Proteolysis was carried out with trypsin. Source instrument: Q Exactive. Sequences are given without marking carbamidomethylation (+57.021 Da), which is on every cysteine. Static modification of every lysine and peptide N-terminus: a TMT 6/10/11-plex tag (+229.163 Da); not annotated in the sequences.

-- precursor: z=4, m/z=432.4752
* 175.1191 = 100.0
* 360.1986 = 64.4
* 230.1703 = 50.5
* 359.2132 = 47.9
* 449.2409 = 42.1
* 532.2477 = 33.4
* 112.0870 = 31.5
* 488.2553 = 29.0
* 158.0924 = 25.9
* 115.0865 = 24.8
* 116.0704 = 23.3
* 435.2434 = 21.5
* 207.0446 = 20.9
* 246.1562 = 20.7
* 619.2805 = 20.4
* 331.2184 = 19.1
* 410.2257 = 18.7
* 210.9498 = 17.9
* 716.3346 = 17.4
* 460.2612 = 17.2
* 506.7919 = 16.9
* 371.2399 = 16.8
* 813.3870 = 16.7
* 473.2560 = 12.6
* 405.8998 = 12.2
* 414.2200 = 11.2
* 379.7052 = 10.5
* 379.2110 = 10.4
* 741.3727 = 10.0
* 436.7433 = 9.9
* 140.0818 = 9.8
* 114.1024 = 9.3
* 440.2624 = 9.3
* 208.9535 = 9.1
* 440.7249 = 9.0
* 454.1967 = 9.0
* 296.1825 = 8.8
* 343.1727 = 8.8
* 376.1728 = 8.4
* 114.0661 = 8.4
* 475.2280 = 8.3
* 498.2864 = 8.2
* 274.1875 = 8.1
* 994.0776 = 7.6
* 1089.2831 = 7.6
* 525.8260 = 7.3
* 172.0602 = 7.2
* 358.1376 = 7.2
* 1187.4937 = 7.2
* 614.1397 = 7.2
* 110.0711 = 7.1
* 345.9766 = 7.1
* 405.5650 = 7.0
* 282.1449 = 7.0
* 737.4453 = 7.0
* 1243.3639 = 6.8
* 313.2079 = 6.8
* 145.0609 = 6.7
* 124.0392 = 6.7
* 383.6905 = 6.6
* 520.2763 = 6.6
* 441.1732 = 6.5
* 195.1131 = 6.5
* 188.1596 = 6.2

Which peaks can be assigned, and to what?
m/z 175.12: y1 +R
m/z 246.16: y2 +A
m/z 360.20: y3 +N
m/z 475.23: y4 +D
m/z 532.25: y5 +G
m/z 619.28: y6 +S
m/z 716.33: y7 +P
m/z 813.39: y8 +P
m/z 359.21: b1 +E
m/z 488.26: b2 +E
m/z 379.71: b4^2 +NR
m/z 741.37: b11^2
m/z 158.09: y1-17
m/z 343.17: y3-17
m/z 449.24: b5-17^2
m/z 331.22: a1
m/z 460.26: a2
m/z 145.06: internal SG
m/z 195.11: internal PP
m/z 282.14: internal PPS
m/z 313.21: internal RR
m/z 358.14: internal GDNA
m/z 454.20: internal PPSGD
m/z 112.09: Imm-R-17
m/z 230.17: tag ion

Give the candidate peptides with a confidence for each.
EENRRPPSGDNAR
Match confidence: near certain

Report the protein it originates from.
Elongin-A (ELOA, Q14241), residues 278 to 290.

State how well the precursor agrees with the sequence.
The calculated m/z comes out at 432.4750, for an error of +0.4 ppm.